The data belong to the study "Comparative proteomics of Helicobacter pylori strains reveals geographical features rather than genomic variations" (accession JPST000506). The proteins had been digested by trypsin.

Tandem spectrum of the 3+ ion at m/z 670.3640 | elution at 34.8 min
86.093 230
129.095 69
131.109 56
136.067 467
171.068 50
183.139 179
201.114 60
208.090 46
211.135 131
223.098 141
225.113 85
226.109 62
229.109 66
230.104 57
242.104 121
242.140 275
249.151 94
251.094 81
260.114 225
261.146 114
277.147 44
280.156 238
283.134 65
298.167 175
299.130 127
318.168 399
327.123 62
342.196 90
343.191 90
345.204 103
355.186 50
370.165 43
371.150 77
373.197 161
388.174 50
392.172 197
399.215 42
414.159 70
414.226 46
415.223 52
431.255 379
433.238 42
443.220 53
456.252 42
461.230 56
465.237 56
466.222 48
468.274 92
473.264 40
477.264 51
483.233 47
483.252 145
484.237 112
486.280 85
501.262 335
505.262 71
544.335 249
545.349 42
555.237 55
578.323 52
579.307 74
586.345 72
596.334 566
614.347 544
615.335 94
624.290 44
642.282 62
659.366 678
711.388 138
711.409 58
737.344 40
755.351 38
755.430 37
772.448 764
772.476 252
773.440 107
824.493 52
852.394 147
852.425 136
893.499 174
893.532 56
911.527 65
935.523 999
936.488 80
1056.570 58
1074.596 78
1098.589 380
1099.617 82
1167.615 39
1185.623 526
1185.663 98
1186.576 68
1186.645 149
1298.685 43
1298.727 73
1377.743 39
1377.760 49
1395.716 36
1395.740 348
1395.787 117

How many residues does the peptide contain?
It has 18 residues.

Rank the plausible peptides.
LQTSAIPLSYYLDILGNK
Chance of being right: 0.99

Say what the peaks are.
86.093 L/I immonium; 343.191 b3; 414.226 y4-NH3; 431.255 y4; 483.252 b5-H2O; 484.237 b5-NH3; 501.262 b5; 505.262 int YLDI; 544.335 y5; 555.237 int YYLD; 596.334 b6-H2O; 614.347 b6; 659.366 y6; 711.409 b7; 755.430 y7-NH3; 772.448 y7; 824.493 b8; 893.499 b9-H2O; 911.527 b9; 935.523 y8; 1056.570 b10-H2O; 1074.596 b10; 1098.589 y9; 1167.615 y10-H2O; 1185.623 y10; 1298.685 y11; 1377.743 y12-H2O; 1395.740 y12

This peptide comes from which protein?
Outer membrane protein (C2842_01315, A0AAC8N1D3, Helicobacter pylori), residues 65 to 82 (shared; other genes: 30).